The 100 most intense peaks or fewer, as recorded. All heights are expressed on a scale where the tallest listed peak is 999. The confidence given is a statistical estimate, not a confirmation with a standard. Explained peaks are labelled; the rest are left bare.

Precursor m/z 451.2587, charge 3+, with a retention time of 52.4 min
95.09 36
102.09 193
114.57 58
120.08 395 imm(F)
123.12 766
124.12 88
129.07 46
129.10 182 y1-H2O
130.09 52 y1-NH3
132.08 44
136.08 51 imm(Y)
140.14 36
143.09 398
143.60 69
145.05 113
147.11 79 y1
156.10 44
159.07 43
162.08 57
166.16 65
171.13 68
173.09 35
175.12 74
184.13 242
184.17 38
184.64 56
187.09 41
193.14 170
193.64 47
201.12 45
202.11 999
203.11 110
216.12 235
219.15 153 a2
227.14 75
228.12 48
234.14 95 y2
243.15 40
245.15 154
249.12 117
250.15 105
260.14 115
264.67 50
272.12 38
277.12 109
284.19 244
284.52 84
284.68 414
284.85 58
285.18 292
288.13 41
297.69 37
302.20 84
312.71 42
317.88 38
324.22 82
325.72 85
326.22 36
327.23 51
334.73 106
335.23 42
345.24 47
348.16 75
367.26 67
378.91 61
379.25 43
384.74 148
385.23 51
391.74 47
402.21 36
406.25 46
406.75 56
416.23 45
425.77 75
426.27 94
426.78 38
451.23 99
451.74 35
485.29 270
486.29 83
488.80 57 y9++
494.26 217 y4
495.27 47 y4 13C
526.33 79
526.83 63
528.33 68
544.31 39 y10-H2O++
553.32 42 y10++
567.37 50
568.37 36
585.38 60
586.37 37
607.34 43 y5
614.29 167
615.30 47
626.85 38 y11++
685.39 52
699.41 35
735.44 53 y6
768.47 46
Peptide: VFEAAVKIPYSK
How sure: strong, 90%
Modifications: none; Elemental formula: C65H102N14O17; Theoretical neutral mass: 1350.7547 Da; Mass error: -0.3 ppm; Residues the ladder does not order: A4-V6, P9-Y10

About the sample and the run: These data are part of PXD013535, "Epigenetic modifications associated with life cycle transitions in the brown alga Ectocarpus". Species: Ectocarpus siliculosus. Digestion was done with trypsin. The mass spectrometer used was Q Exactive HF-X, with HCD as the fragmentation method.